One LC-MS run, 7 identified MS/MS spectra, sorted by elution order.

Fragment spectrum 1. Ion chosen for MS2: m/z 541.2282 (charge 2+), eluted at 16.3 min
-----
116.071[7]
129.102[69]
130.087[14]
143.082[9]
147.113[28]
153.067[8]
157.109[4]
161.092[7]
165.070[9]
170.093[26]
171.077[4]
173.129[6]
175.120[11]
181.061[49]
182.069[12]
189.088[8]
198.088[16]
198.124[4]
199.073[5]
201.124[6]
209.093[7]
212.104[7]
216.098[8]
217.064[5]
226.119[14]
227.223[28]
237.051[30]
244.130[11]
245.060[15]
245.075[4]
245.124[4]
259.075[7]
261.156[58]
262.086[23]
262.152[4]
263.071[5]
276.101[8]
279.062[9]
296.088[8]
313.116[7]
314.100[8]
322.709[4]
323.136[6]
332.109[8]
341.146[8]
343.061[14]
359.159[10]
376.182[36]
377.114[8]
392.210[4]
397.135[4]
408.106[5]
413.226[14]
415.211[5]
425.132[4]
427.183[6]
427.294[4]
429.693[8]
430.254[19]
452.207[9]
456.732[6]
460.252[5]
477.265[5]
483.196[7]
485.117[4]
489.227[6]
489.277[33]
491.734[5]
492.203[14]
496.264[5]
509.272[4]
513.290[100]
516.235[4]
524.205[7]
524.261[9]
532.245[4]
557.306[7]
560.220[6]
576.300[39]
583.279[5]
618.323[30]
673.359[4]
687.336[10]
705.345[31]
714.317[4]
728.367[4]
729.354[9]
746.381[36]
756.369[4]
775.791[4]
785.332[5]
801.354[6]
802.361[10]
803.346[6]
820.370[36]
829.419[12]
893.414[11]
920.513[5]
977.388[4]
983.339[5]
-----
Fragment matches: y1 147.11 | y2 261.16 | y3 376.18 | y5 576.30 | y6 705.35 | y7 820.37 | b2 262.09 | b3 377.11 | y1-H2O 129.10 | y1-NH3 130.09 | y2-NH3 244.13 | y3-NH3 359.16 | y6-H2O 687.34 | y7-H2O 802.36 | y7-NH3 803.35 | b2-CH4SO 198.09 | b2-NH3 245.06 | b3-CH4SO 313.12 | int(DES-H2O) 314.10 | int(DES) 332.11
Peptide: NM[+15.9949]DESIDNK, 99%
Modified residues: oxidation on M2
Precursor mass error: +2.3 ppm
Precursor neutral mass: 1080.442 Da

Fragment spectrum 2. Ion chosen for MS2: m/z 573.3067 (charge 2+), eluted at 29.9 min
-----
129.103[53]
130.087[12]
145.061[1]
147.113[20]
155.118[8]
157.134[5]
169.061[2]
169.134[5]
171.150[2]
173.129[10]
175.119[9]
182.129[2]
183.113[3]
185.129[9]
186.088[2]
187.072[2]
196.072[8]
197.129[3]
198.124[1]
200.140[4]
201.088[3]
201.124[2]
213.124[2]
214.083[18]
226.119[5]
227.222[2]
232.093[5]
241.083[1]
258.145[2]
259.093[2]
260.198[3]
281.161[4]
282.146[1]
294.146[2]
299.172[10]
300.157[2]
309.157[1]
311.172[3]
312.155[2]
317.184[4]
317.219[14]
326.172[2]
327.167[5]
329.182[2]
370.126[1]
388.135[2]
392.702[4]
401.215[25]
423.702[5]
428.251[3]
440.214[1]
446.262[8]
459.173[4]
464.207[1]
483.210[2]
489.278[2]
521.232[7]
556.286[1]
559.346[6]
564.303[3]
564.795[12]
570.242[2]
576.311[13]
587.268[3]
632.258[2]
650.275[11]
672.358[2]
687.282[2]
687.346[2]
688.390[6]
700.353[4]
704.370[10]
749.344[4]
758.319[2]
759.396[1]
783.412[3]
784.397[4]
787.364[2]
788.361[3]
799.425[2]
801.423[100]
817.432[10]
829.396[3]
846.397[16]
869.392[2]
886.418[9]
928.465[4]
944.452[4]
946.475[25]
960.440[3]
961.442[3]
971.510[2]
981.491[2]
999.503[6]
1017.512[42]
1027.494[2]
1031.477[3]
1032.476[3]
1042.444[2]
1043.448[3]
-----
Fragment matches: y1 147.11 | y2 260.20 | y3 317.22 | y4 446.26 | y5 559.35 | y6 688.39 | y7 817.43 | y8 946.48 | y9 1017.51 | b2 200.14 | b3 329.18 | b5 587.27 | b6 700.35 | b7 829.40 | b8 886.42 | b9 999.50 | y1-H2O 129.10 | y1-NH3 130.09 | y4-H2O 428.25 | y7-H2O 799.43 | y8-H2O 928.47 | b2-H2O 182.13 | b2-NH3 183.11 | b3-H2O 311.17 | b3-NH3 312.16 | b4-H2O 440.21 | b5-NH3 570.24 | b8-NH3 869.39 | b9-H2O 981.49 | a6 672.36 | a9 971.51 | precursor-H2O^2 564.30 | precursor-NH3^2 564.80 | int(IEG-H2O) 282.15 | int(IEG) 300.16 | int(EEE-H2O) 370.13 | int(EEE) 388.14 | int(AEEE) 459.17
Peptide: KAEEEIEGLK, 99%
Modified residues: none
Precursor mass error: +1.1 ppm
Precursor neutral mass: 1144.599 Da
Likely interfering peptide: GSSIPQSSGGIR (2+, m/z 573.30): b2 145.06 | y1 175.12 | b3 232.09 | y5 489.28 | y6 576.31 | y7 704.37 | y8 801.42

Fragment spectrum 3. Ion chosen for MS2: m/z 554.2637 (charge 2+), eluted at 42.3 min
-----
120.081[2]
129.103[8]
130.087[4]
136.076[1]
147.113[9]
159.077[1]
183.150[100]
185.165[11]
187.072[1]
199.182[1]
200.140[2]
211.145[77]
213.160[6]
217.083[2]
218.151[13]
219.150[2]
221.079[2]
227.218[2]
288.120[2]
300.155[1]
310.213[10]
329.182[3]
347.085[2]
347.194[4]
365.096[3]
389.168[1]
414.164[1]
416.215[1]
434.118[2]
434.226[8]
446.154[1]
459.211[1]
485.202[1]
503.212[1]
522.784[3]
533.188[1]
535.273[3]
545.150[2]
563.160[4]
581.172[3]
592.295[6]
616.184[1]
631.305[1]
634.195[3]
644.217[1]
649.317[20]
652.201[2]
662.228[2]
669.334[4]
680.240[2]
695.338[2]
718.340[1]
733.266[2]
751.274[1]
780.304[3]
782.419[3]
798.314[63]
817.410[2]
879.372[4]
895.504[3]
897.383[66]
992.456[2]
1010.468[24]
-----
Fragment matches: y1 147.11 | y2 218.15 | y3 347.19 | y4 434.23 | y5 535.27 | y6 592.30 | y7 649.32 | y8 798.31 | y9 897.38 | y10 1010.47 | b2 211.15 | b3 310.21 | b4 459.21 | y1-H2O 129.10 | y1-NH3 130.09 | y2-H2O 200.14 | y3-H2O 329.18 | y4-H2O 416.22 | y7-H2O 631.31 | y8-H2O 780.30 | y9-H2O 879.37 | y10-H2O 992.46 | a2 183.15 | int(GT) 159.08 | int(LV-CO) 185.17 | int(LV) 213.16 | int(SE) 217.08 | int(SEA) 288.12 | int(C[+45.9877]GGT) 365.10 | int(TSEA) 389.17
Peptide: PLVC[+45.9877]GGTSEAK, 90%
Precursor neutral mass: 1106.513 Da

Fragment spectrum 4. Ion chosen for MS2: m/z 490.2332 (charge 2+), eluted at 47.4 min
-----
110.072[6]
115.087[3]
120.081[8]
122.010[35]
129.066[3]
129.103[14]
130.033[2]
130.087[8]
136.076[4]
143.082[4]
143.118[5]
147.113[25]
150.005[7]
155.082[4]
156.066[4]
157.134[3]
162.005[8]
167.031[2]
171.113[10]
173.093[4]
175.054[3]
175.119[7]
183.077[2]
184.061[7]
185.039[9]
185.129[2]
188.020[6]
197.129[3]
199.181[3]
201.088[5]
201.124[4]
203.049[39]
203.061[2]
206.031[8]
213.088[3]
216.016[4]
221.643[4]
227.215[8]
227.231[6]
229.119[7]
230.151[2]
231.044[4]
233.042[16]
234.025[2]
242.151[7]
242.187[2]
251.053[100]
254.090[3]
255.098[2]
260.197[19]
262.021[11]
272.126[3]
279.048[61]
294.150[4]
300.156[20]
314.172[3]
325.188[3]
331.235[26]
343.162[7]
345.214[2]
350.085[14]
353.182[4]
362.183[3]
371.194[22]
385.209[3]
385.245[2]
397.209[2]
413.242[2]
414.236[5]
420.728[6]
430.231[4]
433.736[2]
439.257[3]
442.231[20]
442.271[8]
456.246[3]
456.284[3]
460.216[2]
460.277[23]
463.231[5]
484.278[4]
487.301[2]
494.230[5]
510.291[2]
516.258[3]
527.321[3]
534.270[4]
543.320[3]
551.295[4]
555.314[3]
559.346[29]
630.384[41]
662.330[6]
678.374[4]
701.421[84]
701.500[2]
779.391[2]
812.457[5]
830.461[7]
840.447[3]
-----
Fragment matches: y1 147.11 | y2 260.20 | y3 331.24 | y4 460.28 | y5 559.35 | y6 630.38 | y7 701.42 | y8 830.46 | b2 279.05 | b3 350.09 | y1-H2O 129.10 | y1-NH3 130.09 | y2-H2O 242.19 | y4-H2O 442.27 | y8-H2O 812.46 | a1 122.01 | a2 251.05 | int(AA-CO) 115.09 | int(AA) 143.08 | int(AV-CO) 143.12 | int(AL-CO) 157.13 | int(AV) 171.11 | int(EA-CO) 173.09 | int(EA-H2O) 183.08 | int(AL) 185.13 | int(EA) 201.09 | int(VE-CO) 201.12 | int(VE) 229.12 | int(AAV) 242.15 | int(EAA) 272.13 | int(AVE) 300.16 | int(EAL) 314.17 | int(EAAV) 371.19 | int(VEAL) 413.24
Peptide: C[+45.9877]EAAVEALK, 90%
Precursor neutral mass: 978.452 Da

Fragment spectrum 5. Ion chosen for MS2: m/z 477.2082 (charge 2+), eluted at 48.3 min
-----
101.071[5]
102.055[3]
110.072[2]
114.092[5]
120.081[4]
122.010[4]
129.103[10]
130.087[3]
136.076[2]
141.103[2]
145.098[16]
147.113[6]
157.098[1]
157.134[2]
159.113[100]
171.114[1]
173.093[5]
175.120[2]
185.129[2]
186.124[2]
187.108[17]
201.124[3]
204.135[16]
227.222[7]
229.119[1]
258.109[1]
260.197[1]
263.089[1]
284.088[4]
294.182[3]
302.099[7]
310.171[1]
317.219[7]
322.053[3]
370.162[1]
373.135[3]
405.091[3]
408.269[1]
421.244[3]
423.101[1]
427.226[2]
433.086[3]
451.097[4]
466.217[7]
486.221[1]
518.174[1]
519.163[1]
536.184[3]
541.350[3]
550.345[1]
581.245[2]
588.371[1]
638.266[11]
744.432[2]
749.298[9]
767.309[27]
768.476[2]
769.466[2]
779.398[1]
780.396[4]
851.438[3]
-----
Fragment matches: y1 147.11 | y2 204.14 | y3 317.22 | y4 466.22 | y5 581.25 | y6 638.27 | y7 767.31 | b2 187.11 | y1-H2O 129.10 | y1-NH3 130.09 | y2-H2O 186.12 | y7-H2O 749.30 | a2 159.11 | int(LG) 171.11 | int(VE-CO) 201.12 | int(VE) 229.12 | int(C[+45.9877]L) 263.09 | int(EGD-H2O) 284.09 | int(EGD) 302.10 | int(GDC[+45.9877]) 322.05 | int(EGDC[+45.9877]) 451.10 | immonium E 102.06
Peptide: SVEGDC[+45.9877]LGK, 90%
Precursor neutral mass: 952.402 Da

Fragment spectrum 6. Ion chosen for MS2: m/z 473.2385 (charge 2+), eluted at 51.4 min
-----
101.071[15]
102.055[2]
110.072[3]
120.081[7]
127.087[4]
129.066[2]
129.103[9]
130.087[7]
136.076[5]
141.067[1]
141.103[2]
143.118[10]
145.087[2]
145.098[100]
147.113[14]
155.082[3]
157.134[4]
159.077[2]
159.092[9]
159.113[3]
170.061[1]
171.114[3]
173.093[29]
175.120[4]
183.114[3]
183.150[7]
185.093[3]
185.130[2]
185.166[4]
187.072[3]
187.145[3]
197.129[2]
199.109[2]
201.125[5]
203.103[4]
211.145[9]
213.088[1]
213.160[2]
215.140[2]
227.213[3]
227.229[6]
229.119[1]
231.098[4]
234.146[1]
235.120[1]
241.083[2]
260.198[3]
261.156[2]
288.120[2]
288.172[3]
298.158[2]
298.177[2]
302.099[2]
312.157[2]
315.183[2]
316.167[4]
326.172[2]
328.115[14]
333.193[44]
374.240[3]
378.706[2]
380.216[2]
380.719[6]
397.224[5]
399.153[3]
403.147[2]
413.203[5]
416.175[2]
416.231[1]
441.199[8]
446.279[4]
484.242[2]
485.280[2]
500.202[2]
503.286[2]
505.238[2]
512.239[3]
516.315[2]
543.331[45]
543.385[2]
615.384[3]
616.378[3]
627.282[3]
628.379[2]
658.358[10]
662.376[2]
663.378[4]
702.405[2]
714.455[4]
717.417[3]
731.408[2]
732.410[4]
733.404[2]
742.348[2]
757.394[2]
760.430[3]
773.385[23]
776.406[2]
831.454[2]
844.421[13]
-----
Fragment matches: y1 147.11 | y2 333.19 | y3 446.28 | y4 543.33 | y5 658.36 | y6 773.39 | y7 844.42 | b2 173.09 | b3 288.12 | b4 403.15 | b5 500.20 | y1-H2O 129.10 | y1-NH3 130.09 | y2-H2O 315.18 | y2-NH3 316.17 | b2-H2O 155.08 | a2 145.10 | int(AD-CO) 159.08 | int(PI-CO) 183.15 | int(DP-CO) 185.09 | int(AD) 187.07 | int(PI) 211.15 | int(DP) 213.09 | int(ADD) 302.10 | int(DPI) 326.17 | int(DDP) 328.12 | int(PIW) 397.22 | int(ADDP) 399.15 | int(DDPI) 441.20 | immonium W 159.09
Peptide: TADDPIWK, 99%
Modified residues: none
Precursor mass error: +2.2 ppm
Precursor neutral mass: 944.462 Da

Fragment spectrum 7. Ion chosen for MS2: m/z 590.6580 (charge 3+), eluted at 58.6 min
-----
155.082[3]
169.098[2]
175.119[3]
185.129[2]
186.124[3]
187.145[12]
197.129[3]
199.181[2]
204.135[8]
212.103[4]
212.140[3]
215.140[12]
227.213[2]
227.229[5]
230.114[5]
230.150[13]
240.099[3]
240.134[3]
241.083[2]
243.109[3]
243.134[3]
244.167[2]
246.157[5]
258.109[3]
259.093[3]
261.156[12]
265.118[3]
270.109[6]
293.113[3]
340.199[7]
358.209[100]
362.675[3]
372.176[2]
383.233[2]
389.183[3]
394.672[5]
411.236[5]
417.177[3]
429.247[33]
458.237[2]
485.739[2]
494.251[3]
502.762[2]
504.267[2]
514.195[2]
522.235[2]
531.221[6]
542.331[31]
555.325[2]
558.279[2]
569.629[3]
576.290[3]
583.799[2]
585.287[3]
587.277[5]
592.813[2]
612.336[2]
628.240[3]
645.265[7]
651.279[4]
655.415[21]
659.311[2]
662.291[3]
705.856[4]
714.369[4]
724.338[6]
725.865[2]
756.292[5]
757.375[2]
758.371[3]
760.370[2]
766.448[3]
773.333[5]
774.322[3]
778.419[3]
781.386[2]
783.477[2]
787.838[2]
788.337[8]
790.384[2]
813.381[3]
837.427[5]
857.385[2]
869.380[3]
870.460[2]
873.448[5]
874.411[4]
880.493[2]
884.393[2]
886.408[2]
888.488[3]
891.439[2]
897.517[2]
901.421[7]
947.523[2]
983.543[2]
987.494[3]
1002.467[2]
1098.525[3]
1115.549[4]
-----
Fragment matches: y2 204.14 | y3 261.16 | y4 358.21 | y5 429.25 | y6 542.33 | y7 655.42 | y8 783.48 | y9 897.52 | y14^2 714.37 | y15^2 778.42 | b2 215.14 | b6 612.34 | b8 873.45 | b9 987.49 | b9^2 494.25 | b10 1115.55 | b10^2 558.28 | y2-H2O 186.12 | y4-H2O 340.20 | y8-NH3 766.45 | y9-NH3 880.49 | y14-NH3^2 705.86 | b2-H2O 197.13 | b9-NH3^2 485.74 | b10-NH3 1098.53 | a2 187.15 | int(PG) 155.08 | int(AP) 169.10 | int(LA) 185.13 | int(PGG) 212.10 | int(TK-H2O) 212.14 | int(TK) 230.15 | int(NQ) 243.11 | int(PGD) 270.11 | int(PGDF) 417.18 | int(PGDFN) 531.22 | int(PGDFNN) 645.27
Peptide: ITKPGDFNNQLLAPGGK, 99%
Modified residues: none
Precursor mass error: +2.8 ppm
Precursor neutral mass: 1768.952 Da

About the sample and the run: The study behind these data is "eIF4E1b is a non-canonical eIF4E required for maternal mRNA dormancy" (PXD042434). The sample material stems from Danio rerio. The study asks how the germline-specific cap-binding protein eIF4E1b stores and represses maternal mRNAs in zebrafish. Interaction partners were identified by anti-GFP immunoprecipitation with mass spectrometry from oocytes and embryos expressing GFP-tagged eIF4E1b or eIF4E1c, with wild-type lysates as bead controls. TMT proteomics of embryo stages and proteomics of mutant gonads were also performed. Digestion: trypsin. Fragmentation: HCD.